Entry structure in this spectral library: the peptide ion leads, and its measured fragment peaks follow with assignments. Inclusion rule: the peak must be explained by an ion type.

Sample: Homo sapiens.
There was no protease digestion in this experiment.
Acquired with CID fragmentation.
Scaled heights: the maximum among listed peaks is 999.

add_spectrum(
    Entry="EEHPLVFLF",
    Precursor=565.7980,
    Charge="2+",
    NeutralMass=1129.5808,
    ms2=[
    (166.086,149,"y1"),
    (261.160,200,"y2-18"),
    (279.171,184,"y2"),
    (396.152,27,"b3"),
    (426.239,377,"y3"),
    (426.717,31,"b7(2+)"),
    (474.253,120,"b8-18(2+)"),
    (483.259,674,"b8(2+)"),
    (606.289,35,"b5"),
    (687.347,256,"b6-18"),
    (705.358,646,"b6"),
    (735.445,28,"y6"),
    (834.415,190,"b7-18"),
    (852.426,430,"b7"),
    (947.500,393,"b8-18"),
    (965.511,999,"b8")
]
)
Estimated probability: 99%

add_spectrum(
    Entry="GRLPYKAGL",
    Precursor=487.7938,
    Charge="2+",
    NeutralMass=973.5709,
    ms2=[
    (189.123,53,"y2"),
    (197.104,90,"b2-17"),
    (214.130,104,"b2"),
    (260.161,90,"y3"),
    (358.216,61,"b6(2+)"),
    (384.730,877,"b7-18(2+)"),
    (388.256,113,"y4"),
    (393.735,999,"b7(2+)"),
    (422.246,376,"b8(2+)"),
    (559.338,74,"a5"),
    (587.331,555,"b5"),
    (648.372,138,"y6"),
    (715.427,941,"b6"),
    (761.458,156,"y7"),
    (786.464,119,"b7")
]
)
Estimated probability: 99%